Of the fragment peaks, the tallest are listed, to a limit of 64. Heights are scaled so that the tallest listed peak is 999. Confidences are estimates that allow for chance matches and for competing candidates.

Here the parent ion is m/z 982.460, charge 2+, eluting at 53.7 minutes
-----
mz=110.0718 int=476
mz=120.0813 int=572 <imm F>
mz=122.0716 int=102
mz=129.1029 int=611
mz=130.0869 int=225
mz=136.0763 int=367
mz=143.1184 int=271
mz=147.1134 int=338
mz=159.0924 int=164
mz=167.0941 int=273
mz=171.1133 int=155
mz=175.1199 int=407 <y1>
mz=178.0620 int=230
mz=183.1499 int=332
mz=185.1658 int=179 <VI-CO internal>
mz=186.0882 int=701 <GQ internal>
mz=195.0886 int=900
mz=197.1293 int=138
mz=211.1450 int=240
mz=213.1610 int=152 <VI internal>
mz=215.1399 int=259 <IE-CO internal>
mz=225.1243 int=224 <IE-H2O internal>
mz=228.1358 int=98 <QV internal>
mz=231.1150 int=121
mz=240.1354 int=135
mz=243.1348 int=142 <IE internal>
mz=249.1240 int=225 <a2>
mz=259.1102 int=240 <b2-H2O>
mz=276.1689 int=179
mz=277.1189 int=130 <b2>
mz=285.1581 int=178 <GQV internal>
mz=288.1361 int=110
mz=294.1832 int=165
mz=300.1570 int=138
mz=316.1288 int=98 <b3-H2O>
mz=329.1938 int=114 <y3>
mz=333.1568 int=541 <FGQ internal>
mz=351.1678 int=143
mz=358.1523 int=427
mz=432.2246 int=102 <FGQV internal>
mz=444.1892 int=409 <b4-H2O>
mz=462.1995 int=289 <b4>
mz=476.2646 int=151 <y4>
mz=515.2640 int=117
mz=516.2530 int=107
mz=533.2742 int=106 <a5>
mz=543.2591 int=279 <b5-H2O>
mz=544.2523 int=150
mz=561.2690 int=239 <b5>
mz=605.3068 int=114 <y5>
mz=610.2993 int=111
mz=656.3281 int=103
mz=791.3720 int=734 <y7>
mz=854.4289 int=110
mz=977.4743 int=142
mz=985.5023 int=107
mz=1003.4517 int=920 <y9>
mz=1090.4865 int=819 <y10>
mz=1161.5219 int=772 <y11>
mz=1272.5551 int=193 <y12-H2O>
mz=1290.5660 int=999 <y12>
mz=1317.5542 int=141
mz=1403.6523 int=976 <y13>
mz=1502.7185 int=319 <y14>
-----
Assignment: EFGQVIEASPDGEEFGPR, 0.99
Elemental formula: C86H126N22O31 | Calculated monoisotopic mass: 1962.8959 Da | Bond coverage: 12 of 17

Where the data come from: Enzyme: trypsin. The fragmentation method was HCD.